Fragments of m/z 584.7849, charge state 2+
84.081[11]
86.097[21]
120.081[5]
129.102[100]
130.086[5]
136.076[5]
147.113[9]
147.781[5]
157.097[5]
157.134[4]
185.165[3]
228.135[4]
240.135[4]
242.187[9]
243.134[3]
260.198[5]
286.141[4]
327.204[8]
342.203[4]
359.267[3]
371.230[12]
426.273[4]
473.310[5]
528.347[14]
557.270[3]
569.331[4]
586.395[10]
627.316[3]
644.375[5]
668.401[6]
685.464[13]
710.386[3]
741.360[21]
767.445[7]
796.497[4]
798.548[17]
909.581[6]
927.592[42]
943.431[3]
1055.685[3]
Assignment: KLEQENS[+79.9663]LK, high
PTMs: phosphorylation on S7; Formula: C46H82N13O20P; Calculated mass: 1167.5537 Da; Precursor mass error: +1.3 ppm; Share of listed intensity explained: 43%; Backbone bonds with an ion: 4 of 8; Measured neutral mass: 1167.555 Da; Order not shown by the fragments: K1-L2, Q4-S7
Identified fragments: {"y1-18": 129.10, "imm. L/I": 86.10, "b3": 371.23, "imm. K-17": 84.08, "b2": 242.19, "y1": 147.11, "y1-17": 130.09, "y2": 260.20}

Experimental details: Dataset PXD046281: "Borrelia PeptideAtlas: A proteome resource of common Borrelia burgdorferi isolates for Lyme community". The specimen is from Borreliella burgdorferi. Sample conditions: run type: fraction series; strain: B31-5A4; extract: total proteome, high pH reversed-phase fractionation; fraction: fraction 3.